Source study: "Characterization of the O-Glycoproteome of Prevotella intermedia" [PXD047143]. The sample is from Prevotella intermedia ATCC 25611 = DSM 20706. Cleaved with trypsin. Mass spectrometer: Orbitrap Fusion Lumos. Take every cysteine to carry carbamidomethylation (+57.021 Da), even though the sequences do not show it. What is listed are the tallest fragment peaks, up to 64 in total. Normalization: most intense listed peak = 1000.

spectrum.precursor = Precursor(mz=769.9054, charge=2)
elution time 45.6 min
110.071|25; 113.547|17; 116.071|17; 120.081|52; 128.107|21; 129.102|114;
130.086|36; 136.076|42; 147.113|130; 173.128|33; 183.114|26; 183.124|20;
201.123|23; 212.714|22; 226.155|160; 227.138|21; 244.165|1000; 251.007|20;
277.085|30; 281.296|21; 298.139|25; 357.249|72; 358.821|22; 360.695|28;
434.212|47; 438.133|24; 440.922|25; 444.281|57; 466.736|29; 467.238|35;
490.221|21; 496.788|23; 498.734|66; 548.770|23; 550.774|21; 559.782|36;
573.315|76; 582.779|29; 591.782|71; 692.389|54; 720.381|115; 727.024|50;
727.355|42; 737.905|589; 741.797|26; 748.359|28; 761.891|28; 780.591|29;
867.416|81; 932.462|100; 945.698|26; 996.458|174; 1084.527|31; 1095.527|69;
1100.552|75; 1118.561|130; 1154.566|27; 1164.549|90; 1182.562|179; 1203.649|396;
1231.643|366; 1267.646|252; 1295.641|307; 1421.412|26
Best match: (+26.02)-RYNLFM(+15.99)EVSLPK, 55%
Precursor neutral mass: 1537.796 Da
Peak labels: 120.081: imm F, 129.102: y1-H2O, 130.086: y1-NH3, 136.076: imm Y, 147.113: y1, 173.128: internal SL-CO, 183.114: internal SL-H2O, 183.124: b1, 201.123: internal SL, 226.155: y2-H2O, 227.138: y2-NH3, 244.165: y2, 277.085: internal M(+15.99)E, 357.249: y3, 434.212: b6(2+), 444.281: y4, 490.221: b7-NH3(2+), 498.734: b7(2+), 573.315: b4, 582.779: b9-H2O(2+), 591.782: b9(2+), 692.389: a5, 720.381: b5, 737.905: precursor-CH4SO(2+), 867.416: b6, 932.462: b7-CH4SO, 996.458: b7, 1095.527: b8, 1118.561: b9-CH4SO, 1154.566: a9, 1164.549: b9-H2O, 1182.562: b9, 1231.643: b10-CH4SO, 1267.646: a10, 1295.641: b10